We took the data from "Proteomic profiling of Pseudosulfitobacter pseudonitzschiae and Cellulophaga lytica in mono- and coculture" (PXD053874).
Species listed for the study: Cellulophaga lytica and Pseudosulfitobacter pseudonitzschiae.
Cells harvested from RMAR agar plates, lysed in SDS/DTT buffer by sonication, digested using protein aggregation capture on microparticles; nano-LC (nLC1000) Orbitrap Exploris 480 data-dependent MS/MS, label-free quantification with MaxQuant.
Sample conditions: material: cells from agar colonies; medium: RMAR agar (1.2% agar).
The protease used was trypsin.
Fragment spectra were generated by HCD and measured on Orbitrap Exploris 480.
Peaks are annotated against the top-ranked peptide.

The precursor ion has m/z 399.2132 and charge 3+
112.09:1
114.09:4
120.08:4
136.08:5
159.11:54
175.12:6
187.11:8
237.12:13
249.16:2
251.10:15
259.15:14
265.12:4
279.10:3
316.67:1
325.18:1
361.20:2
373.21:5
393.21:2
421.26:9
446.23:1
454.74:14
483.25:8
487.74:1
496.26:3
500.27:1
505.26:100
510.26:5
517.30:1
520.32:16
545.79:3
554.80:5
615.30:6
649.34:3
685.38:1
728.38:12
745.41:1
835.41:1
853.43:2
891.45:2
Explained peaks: 112.09: Imm-R-NH3, 136.08: Imm-Y, 159.11: a2, 175.12: y1, 187.11: b2, 237.12: int. TY-CO, 259.15: y3++, 265.12: int. TY, 316.67: y4++, 361.20: y2, 373.21: y5++, 393.21: p-H2O+++, 446.23: y6-NH3++, 454.74: y6++, 496.26: y7-H2O++, 500.27: y3-NH3, 505.26: y7++, 517.30: y3, 545.79: y8-H2O++, 554.80: y8++, 615.30: y4-NH3, 728.38: y5-NH3, 745.41: y5, 891.45: y6-NH3
Interpretation: SVTYLDRWR 99%
Modified residues: none; Chemical formula: C54H82N16O15; Calculated monoisotopic mass: 1194.6146 Da; Mass error: +2.7 ppm; Explained intensity: 78%; Species: Cellulophaga lytica